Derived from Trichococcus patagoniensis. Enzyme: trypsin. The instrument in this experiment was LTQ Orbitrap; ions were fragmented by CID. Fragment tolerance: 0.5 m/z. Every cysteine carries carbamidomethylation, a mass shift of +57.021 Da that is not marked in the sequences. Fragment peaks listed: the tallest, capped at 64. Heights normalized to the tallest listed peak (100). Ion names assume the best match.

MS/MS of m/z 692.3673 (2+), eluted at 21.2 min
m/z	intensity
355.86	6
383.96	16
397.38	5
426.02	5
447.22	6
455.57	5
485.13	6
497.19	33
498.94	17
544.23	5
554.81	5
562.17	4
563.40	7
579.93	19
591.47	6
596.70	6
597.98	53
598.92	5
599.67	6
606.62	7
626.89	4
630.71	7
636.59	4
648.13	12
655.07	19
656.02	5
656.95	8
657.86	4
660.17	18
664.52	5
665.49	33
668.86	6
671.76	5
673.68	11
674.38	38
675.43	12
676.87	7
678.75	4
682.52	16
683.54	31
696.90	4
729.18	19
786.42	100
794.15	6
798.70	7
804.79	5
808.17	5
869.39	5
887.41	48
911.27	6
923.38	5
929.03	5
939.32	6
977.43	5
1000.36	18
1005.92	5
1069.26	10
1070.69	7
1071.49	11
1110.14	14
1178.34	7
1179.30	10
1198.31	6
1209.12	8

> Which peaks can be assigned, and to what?
786.42 -> y7, 597.98 -> b7, 887.41 -> y8, 497.19 -> b6, 683.54 -> p-H2O++, 729.18 -> y6, 655.07 -> b8, 1000.36 -> y9, 383.96 -> b5, 1110.14 -> b12, 1071.49 -> y10, 656.95 -> y13++, 869.39 -> y8-H2O, 977.43 -> b11-H2O, 656.02 -> b8 isotope, 598.92 -> b7 isotope

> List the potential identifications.
  AAVAAITGPQDDVR | very strong, 99%